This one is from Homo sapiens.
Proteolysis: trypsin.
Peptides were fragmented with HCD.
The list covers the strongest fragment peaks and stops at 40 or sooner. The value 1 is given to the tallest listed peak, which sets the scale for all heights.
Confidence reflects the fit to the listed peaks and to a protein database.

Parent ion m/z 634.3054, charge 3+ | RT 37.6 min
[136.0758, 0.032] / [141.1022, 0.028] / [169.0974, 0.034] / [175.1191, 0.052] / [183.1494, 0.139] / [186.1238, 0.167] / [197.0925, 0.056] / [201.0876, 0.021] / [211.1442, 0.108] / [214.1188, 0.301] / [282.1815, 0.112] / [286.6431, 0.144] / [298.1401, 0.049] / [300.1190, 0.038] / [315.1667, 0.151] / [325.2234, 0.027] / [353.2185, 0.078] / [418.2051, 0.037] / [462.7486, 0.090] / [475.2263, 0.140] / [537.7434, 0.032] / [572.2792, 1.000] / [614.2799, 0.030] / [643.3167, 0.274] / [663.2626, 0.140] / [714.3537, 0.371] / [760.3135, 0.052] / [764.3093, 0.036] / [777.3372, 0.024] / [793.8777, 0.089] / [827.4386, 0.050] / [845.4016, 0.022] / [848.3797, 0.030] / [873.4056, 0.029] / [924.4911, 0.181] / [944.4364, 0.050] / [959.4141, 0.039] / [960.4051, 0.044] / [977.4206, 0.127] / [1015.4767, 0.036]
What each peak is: y1 +R 175.1191, y4 +GGE 418.2051, y5 +G 475.2263, y6 +P 572.2792, y6++ 286.6431, y7 +A 643.3167, y8 +A 714.3537, y9 +L 827.4386, y10 +P 924.4911, y10++ 462.7486, y16++ 793.8777, b2 +NV 214.1188, b3 +T 315.1667, b6 +PN(+0.98)S 614.2799, b7 +Y 777.3372, b8 +A 848.3797, b9 +E 977.4206, b2-NH3 197.0925, b3-NH3 298.1401, b7-NH3 760.3135, b9-H2O 959.4141, a2 186.1238, internal AP-CO 141.1022, internal AP 169.0974, internal PL-CO 183.1494, internal AE 201.0876, internal PL 211.1442, internal PLA 282.1815, internal PN(+0.98)S 300.1190, internal PLAA 353.2185, internal PN(+0.98)SYAE 663.2626, immonium Y 136.0758
Shortlist:
#1 NVTPN(+0.98)SYAEPLAAPGGGER, 99%
Modified residues: deamidation on N5
Elemental formula: C81H125N23O30
Theoretical neutral mass: 1899.8963 Da
Source protein: Homeobox protein Hox-C10 (HOXC10, Q9NYD6)
Residues: 6-24
Taxon: Homo sapiens
Precursor neutral mass: 1899.894 Da
Order not shown by the fragments: N1-V2, P4-S6, G16-E18